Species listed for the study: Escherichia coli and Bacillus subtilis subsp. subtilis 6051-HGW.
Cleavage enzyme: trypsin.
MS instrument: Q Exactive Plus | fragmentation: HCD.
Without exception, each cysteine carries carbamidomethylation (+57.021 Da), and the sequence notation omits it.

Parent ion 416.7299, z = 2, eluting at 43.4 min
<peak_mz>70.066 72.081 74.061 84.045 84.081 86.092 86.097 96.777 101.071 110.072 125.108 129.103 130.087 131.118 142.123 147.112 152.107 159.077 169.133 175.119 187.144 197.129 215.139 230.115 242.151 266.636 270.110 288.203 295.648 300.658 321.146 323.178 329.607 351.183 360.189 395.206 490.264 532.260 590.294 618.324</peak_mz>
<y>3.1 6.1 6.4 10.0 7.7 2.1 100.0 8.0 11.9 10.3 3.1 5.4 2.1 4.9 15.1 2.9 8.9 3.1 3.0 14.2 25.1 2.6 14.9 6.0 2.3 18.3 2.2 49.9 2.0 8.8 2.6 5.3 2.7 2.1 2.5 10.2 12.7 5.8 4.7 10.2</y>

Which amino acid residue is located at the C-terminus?
Arginine, written R.

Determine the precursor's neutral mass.
In daltons, 831.445, from (m/z − 1.00728) × 2.

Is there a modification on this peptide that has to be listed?
None.

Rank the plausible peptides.
LTQSDIR [99%]

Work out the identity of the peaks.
{"74.061": "imm. T", "84.045": "imm. Q-17", "86.097": "imm. L/I", "101.071": "imm. Q", "175.119": "y1", "187.144": "a2", "197.129": "b2-18", "215.139": "b2", "230.115": "internal TQ", "288.203": "y2", "300.658": "y5-18^2", "351.183": "y6-18^2", "360.189": "y6^2", "490.264": "y4", "618.324": "y5"}

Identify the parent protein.
PTS system mannose-specific EIID component (manZ, P69807, Escherichia coli), residues 13 to 19.